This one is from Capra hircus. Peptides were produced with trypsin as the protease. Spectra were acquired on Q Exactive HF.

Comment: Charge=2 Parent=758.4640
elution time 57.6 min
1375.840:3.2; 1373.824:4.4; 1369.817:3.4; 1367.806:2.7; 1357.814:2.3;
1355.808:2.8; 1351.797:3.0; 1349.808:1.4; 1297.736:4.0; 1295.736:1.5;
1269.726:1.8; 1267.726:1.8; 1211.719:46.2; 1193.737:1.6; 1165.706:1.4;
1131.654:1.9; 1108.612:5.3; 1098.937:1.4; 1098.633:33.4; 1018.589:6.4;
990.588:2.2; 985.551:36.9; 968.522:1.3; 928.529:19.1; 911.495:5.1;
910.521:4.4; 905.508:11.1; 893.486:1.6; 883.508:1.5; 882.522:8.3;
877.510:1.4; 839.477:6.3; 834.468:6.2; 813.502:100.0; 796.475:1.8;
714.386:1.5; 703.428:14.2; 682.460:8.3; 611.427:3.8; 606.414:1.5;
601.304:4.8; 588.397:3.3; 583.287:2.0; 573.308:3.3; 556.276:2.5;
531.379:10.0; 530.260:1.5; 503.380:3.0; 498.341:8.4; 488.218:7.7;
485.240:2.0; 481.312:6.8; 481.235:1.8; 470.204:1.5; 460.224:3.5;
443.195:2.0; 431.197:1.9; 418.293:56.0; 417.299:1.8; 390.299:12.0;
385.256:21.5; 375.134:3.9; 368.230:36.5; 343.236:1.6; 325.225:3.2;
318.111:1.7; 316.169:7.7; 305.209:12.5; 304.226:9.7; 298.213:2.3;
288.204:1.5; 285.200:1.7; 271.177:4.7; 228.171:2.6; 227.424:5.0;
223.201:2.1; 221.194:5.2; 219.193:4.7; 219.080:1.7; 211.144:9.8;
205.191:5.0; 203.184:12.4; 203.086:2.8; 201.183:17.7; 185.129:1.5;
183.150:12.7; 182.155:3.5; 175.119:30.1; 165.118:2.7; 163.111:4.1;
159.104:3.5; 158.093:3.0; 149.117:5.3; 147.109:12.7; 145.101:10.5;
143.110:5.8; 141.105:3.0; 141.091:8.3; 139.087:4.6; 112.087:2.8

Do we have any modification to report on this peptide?
Yes. To report: an iTRAQ 8-plex tag on the N-terminus.

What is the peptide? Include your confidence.
[iTRAQ8plex]-LIGDMALLPIR (0.99)

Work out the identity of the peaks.
imm(R-NH3) 112.087
y1-NH3 158.093
y1 175.119
internal LP-CO 183.150
internal AL 185.129
internal MA 203.086
internal LP 211.144
y2-NH3 271.177
y2 288.204
internal ALL 298.213
internal MAL 316.169
internal DMA 318.111
y3-NH3 368.230
internal GDMA 375.134
y3 385.256
a1 390.299
b1 418.293
internal DMAL 431.197
y4-NH3 481.312
y4 498.341
a2 503.380
b2 531.379
b3 588.397
y5 611.427
y6 682.460
b4 703.428
y7-NH3 796.475
y7 813.502
b5 834.468
a6 877.510
b6 905.508
y8-H2O 910.521
y8-NH3 911.495
y8 928.529
y9-NH3 968.522
y9 985.551
b7 1018.589
y10 1098.633

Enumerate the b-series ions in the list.
b1, b2, b3, b4, b5, b6 and b7.

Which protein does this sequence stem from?
Actin-related protein 2/3 complex subunit 3 (A0A452GA14), residues 15 to 25.